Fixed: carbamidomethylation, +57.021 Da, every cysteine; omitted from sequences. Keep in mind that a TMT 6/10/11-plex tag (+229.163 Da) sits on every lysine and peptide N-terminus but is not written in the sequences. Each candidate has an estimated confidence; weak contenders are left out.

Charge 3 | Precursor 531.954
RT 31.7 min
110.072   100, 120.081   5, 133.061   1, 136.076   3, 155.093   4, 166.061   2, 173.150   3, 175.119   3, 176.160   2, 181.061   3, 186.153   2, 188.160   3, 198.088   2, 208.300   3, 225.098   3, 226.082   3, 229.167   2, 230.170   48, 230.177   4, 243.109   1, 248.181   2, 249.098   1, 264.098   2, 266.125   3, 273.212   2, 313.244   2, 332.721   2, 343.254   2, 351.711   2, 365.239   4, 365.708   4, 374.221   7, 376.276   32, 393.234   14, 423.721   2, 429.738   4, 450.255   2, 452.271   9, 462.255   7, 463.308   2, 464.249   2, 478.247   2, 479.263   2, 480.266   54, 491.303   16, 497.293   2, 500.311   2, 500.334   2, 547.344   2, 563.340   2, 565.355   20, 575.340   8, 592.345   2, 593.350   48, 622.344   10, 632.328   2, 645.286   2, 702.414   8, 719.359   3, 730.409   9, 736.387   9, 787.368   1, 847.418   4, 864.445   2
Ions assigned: 376.276 y1; 491.303 y2; 622.344 y3; 736.387 y4; 864.445 y5; 393.234 b1; 480.266 b2; 593.350 b3; 730.409 b4; 365.708 b4²⁺; 429.738 b5²⁺; 719.359 y4-NH3; 847.418 y5-NH3; 423.721 y5-H2O²⁺; 462.255 b2-H2O; 575.340 b3-H2O; 478.247 b6-NH3²⁺; 365.239 a1; 452.271 a2; 565.355 a3; 702.414 a4; 243.109 internal QN; 266.125 internal HQ; 110.072 imm(H); 136.076 imm(Y); 230.170 cleaved tag
Hits:
#1 YSLHQNMDK (prob. 99%)
PTMs: only the fixed ones; Calculated mass: 1592.8387 Da; Backbone bonds with an ion: 8 of 8; Protein's organism: Homo sapiens; Observed mass: 1592.840 Da; Order taken from the database: none

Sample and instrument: Organism of origin: Homo sapiens. The digesting enzyme was trypsin. MS2 spectra: HCD, acquired on Q Exactive HF.